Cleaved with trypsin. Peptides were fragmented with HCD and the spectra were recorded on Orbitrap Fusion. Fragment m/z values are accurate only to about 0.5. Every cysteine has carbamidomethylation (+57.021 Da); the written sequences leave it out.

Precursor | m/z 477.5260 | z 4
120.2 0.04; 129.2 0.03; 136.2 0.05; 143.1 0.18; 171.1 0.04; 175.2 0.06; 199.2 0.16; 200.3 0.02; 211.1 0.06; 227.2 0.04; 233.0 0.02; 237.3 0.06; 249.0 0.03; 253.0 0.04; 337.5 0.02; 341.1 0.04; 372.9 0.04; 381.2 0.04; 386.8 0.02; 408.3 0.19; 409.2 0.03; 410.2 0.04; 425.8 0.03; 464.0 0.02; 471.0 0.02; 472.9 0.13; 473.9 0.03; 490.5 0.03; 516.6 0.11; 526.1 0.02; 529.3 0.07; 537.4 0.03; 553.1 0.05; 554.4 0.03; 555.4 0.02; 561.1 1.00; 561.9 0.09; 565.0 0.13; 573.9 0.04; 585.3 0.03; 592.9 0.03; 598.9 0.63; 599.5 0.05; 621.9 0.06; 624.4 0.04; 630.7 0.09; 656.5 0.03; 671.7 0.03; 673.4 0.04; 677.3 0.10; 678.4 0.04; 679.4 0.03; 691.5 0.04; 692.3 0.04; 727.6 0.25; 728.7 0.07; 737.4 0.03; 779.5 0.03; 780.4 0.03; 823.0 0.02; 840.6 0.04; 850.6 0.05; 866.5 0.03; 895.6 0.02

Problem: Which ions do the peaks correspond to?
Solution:
175.2,y(1)+ +R
673.4,y(6)+
408.3,y(8)++ +AA
472.9,y(9)++ +E
529.3,y(10)++ +L
565.0,y(11)++ +A
727.6,y(14)++ +PID
561.1,y(16)+++ +AR
598.9,y(17)+++ +I
227.2,b(2)+ +II
779.5,b(7)+
850.6,b(8)+ +A
199.2,a(2)+

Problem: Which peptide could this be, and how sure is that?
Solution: IIARPIDALEAAAEAARR (confidence 0.99)